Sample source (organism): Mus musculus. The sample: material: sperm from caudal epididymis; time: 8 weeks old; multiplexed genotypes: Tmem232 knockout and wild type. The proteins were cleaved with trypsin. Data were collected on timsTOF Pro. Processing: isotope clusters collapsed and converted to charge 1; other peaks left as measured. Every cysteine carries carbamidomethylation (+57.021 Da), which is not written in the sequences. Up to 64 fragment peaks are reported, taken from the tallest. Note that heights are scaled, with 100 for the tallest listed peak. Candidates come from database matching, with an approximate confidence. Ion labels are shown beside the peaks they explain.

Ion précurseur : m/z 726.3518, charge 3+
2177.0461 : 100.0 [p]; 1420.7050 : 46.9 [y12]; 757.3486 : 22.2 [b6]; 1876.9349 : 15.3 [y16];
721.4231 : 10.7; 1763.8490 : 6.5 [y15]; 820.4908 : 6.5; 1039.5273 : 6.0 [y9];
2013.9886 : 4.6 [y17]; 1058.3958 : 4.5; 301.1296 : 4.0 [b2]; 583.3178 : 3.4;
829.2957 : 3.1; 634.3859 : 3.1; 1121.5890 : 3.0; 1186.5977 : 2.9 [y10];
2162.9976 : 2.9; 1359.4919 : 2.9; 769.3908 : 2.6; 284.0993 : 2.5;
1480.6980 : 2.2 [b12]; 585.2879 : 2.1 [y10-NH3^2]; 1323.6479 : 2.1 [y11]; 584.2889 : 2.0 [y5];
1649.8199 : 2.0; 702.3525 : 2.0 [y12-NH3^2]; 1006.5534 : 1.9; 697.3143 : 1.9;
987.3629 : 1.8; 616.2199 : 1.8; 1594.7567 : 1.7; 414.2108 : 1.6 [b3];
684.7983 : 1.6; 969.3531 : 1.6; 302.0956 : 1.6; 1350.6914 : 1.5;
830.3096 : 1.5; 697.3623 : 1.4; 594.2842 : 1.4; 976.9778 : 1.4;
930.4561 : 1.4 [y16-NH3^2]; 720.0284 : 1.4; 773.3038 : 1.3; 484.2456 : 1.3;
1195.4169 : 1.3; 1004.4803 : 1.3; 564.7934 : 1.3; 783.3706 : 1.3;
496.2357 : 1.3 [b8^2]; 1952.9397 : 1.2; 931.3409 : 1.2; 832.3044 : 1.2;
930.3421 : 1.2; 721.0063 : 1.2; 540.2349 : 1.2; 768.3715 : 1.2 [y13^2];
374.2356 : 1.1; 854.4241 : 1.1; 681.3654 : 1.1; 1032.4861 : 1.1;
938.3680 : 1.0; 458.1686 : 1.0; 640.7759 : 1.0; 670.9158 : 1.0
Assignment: YHIDLDPHFNDILGQHSR [99%]
PTMs: none | Theoretical neutral mass: 2176.0450 Da | Mass error: -5.2 ppm | Matched intensity: 71% | Observed mass: 2176.034 Da